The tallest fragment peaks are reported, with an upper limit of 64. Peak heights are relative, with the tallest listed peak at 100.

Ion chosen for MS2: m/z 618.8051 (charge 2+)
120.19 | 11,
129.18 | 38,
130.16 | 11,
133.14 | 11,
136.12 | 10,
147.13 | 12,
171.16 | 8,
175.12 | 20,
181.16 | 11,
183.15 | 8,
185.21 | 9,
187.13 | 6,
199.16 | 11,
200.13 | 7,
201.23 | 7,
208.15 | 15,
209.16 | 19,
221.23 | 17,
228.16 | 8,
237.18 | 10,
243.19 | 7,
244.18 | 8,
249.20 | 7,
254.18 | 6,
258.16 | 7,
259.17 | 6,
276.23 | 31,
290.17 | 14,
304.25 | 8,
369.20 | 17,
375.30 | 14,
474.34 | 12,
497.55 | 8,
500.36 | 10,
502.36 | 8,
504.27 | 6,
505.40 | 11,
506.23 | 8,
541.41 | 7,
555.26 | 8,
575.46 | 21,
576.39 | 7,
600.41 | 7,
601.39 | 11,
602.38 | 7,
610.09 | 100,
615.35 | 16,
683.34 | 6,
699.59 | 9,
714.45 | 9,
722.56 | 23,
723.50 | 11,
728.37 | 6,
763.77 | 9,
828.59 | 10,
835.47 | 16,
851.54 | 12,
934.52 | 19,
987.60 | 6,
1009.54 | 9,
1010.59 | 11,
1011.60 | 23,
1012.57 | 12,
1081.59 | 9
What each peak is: precursor-H2O++ 610.09, y2 276.23, y6 722.56, y8 1011.60, y5 575.46, y1 175.12, b2-NH3 209.16, b3-NH3 369.20, b2-H2O 208.15, y3 375.30, y4 474.34, y7 851.54, y8 13C 1012.57, F immonium 120.19, y6 13C 723.50, y2-H2O 258.16, y5 13C 576.39
Interpretation: QPC[Carbamidomethyl]EFTVVTR, probability 99%
Modified residues: carbamidomethylation on C3
Precursor mass error: -1.0 ppm
Intensity explained: 43%
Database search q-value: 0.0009
From protein: Calponin-homology (CH) domain-containing protein (A0A913WYH0)
Protein's organism: Exaiptasia diaphana
Neutral mass: 1235.596 Da

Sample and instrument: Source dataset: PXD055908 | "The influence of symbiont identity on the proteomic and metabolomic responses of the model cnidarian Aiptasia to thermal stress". Source species: Exaiptasia diaphana. The sample: material: host tissue fraction (symbionts removed). Digestion of the proteins employed trypsin. Instrument: Orbitrap Fusion Lumos (fragmentation by HCD). MS2 resolution: low (0.5 m/z tolerance).